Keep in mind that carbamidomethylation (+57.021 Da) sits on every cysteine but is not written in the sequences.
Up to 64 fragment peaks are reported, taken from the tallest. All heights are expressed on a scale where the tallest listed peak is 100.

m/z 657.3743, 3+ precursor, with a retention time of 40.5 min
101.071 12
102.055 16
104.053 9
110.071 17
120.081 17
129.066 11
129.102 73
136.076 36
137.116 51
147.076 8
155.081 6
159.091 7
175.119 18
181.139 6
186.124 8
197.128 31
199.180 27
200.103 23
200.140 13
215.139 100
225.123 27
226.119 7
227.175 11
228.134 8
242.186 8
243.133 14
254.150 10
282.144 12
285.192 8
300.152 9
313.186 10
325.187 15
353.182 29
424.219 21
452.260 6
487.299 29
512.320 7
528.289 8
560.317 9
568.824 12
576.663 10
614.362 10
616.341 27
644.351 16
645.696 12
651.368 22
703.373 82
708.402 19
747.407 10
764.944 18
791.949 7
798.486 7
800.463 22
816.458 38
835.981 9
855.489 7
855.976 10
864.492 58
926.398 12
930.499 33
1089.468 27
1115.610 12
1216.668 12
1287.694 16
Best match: ELGAALKATGKNLSEAQLR
Match confidence: 99%
Mods: none; Monoisotopic mass: 1969.0956 Da; Error: +2.8 ppm; Bonds covered: 15 of 18; Protein: Calmodulin-like protein 5 (CALML5, Q9NZT1); Organism: Homo sapiens; Order not fixed by the main ion series: G10-K11, A16-L18
Peak identities:
immonium Q	101.071
a1	102.055
internal-GA	129.066
y1	175.119
internal-GK	186.124
internal-AQ	200.103
internal-KA	200.140
a2	215.139
b2-H2O	225.123
internal-NL	228.134
internal-LK	242.186
b2	243.133
b3-H2O	282.144
b3	300.152
internal-AQL	313.186
b4-H2O	353.182
b5-H2O	424.219
y4	487.299
b12-H2O++	568.824
y17+++	576.663
y18+++	614.362
y5	616.341
y12++	644.351
precursor-H2O+++	651.368
y6	703.373
y13++	708.402
y14++	764.944
y15-NH3++	791.949
y15++	800.463
y7	816.458
y16++	835.981
b9	855.489
y17-NH3++	855.976
y17++	864.492
y8	930.499
y10	1115.610
y11	1216.668
y12	1287.694

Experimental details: Species: Homo sapiens. Sample details: strain: MCF-7; material: cell lysate; method: SILAC, Q Exactive; silac pair: MCF-7 vs MCF-7 control. The method of fragmentation was HCD.